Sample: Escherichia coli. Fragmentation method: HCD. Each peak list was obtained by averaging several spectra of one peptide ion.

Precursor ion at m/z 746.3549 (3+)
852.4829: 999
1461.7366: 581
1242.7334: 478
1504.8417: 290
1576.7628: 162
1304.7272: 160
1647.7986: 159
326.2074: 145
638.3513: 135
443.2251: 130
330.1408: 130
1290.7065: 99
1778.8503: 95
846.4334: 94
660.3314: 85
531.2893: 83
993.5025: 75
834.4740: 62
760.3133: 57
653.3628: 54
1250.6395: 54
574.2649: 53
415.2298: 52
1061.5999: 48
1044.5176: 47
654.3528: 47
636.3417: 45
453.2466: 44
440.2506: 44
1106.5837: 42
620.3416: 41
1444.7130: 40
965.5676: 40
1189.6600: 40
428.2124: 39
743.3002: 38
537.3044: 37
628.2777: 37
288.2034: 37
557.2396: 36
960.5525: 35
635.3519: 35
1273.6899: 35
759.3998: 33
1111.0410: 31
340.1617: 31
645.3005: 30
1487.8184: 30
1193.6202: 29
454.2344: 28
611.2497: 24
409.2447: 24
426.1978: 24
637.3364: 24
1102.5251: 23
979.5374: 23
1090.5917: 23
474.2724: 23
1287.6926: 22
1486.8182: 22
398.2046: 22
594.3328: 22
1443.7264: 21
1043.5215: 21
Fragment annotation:
- y2, 288.2034
- b3, 330.1408
- a4, 415.2298
- b4-NH3, 426.1978
- b4, 443.2251
- y4, 474.2724
- y5, 531.2893
- b5-NH3, 557.2396
- b5, 574.2649
- b6-NH3, 628.2777
- b6, 645.3005
- y6, 660.3314
- b7-NH3, 743.3002
- y7, 759.3998
- y8, 846.4334
- y9, 993.5025
- y10, 1106.5837
- y11, 1193.6202
- y12, 1250.6395
Top candidate: TNNLMADP(+15.99)NGSLFSVEGGEIR
Probability: 0.75
Other contenders: TNNLM(+15.99)ADPNGSLFSVEGGEIR (confidence 0.20)